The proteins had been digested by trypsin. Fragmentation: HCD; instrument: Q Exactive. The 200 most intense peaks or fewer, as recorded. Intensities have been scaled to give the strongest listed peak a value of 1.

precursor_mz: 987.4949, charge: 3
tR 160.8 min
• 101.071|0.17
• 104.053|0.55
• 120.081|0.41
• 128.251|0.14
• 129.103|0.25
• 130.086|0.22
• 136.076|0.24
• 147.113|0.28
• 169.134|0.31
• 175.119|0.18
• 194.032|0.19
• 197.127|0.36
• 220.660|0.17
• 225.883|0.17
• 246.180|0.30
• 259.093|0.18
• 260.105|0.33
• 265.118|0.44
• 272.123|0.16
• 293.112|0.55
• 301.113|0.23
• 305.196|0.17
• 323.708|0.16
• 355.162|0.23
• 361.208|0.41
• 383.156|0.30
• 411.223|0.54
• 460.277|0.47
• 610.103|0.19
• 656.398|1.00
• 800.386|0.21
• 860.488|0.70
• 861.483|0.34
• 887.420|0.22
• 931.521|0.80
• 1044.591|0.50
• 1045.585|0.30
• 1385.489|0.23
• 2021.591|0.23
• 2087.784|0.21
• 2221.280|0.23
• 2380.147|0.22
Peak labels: y1 +K (147.113) | y2 +V (246.180) | y3 +D (361.208) | y4 +V (460.277) | y6 +PV (656.398) | y8 +GF (860.488) | y9 +A (931.521) | b2 +EY (293.112) | b8 (887.420) | y1-H2O (129.103) | y1-NH3 (130.086) | a2 (265.118) | int PV-CO (169.134) | int PV (197.127) | int EE (259.093) | int MQ (260.105) | int N(+0.98)GV (272.123) | int QN(+0.98)G (301.113) | int PVVD (411.223) | imm Q (101.071) | imm M (104.053) | imm F (120.081) | imm Y (136.076)
Match: EYIGPAQQGIEEAMQN(+0.98)GVLAGFPVVDVK, leaning / EYIGPAQQGIEEAMQNGVLAGFPVVDVK with an M+1 precursor, doubtful / EYIGPAQQGIEEAMQ(+0.98)NGVLAGFPVVDVK, doubtful
Observed mass: 2959.463 Da